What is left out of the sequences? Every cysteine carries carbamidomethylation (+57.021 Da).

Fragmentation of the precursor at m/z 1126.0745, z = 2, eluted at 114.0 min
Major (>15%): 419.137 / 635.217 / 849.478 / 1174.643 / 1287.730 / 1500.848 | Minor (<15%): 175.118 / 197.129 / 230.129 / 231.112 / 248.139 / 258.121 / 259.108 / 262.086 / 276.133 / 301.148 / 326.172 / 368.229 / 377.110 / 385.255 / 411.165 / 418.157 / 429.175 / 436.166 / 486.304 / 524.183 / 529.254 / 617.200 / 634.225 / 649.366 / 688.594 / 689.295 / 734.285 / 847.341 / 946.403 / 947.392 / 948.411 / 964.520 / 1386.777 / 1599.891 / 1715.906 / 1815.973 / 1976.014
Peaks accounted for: y1 +R 175.118, y3 +PI 385.255, y4 +T 486.304, y5 +Y 649.366, y7 +SI 849.478, y8 +D 964.520, y10 +PI 1174.643, y11 +L 1287.730, y12 +V 1386.777, y13 +N 1500.848, y14 +V 1599.891, y16 +TD 1815.973, y17 +C 1976.014, b2 +QF 276.133, b3 +C 436.166, y3-NH3 368.229, b2-H2O 258.121, b2-NH3 259.108, b3-H2O 418.157, b3-NH3 419.137, b5-H2O 634.225, b5-NH3 635.217, b6-NH3 734.285, b7-H2O 847.341, b8-H2O 946.403, b8-NH3 947.392, a2 248.139, int(CT) 262.086, int(PID) 326.172, int(CTD) 377.110, int(FCTD) 524.183, b8-NH3 iso1 948.411
Plausible peptides:
- QFCTDVNVLPIDSIYTPIR: confident, 99%
Chemical formula: C101H159N25O31S
Calculated mass: 2250.1355 Da
Precursor mass error: -0.4 ppm
Cleavages seen: 13 of 18
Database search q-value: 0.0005
Measured neutral mass: 2250.134 Da

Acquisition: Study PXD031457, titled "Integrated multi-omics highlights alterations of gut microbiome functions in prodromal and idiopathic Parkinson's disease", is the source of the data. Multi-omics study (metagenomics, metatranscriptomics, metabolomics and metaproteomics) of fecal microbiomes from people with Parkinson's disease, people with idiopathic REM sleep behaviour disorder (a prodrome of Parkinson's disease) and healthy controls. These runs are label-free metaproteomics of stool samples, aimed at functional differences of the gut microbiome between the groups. enzyme=trypsin. Spectra were acquired on Q Exactive HF.